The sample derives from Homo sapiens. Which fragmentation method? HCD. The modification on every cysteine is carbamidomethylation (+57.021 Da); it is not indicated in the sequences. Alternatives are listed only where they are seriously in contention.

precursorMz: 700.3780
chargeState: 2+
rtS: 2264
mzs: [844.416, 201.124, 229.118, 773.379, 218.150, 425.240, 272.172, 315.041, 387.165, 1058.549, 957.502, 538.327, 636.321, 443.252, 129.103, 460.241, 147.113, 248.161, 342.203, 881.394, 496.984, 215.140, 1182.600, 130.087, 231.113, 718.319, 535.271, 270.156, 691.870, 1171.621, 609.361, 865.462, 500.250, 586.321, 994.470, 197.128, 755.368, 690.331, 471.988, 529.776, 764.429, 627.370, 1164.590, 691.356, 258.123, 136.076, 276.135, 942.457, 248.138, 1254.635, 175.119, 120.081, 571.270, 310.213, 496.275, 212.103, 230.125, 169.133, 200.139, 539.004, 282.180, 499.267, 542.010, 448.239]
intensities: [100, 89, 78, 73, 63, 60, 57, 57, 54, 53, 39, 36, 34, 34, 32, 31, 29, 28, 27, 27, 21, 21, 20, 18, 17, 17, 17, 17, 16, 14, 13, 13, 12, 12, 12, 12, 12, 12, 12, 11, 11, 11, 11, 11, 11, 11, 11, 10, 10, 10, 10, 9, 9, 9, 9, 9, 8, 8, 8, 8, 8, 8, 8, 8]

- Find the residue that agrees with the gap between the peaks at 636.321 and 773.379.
  The residue mass of histidine (H) is 137.059, which matches the gap of 137.058.

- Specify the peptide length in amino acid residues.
  Residue count: 13.

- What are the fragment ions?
  147.113 (y1), 218.150 (y2), 448.239 (y4), 535.271 (y5), 636.321 (y6), 773.379 (y7), 844.416 (y8), 957.502 (y9), 1058.549 (y10), 529.776 (y10++), 1171.621 (y11), 586.321 (y11++), 229.118 (b2), 342.203 (b3), 443.252 (b4), 627.370 (b6), 764.429 (b7), 1182.600 (b11), 129.103 (y1-H2O), 130.087 (y1-NH3), 200.139 (y2-H2O), 755.368 (y7-H2O), 425.240 (b4-H2O), 538.327 (b5-H2O), 609.361 (b6-H2O), 1164.590 (b11-H2O), 201.124 (a2), 197.128 (LT-H2O internal), 215.140 (LT internal)

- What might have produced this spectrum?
  DILTLAHTSTEAK [99%]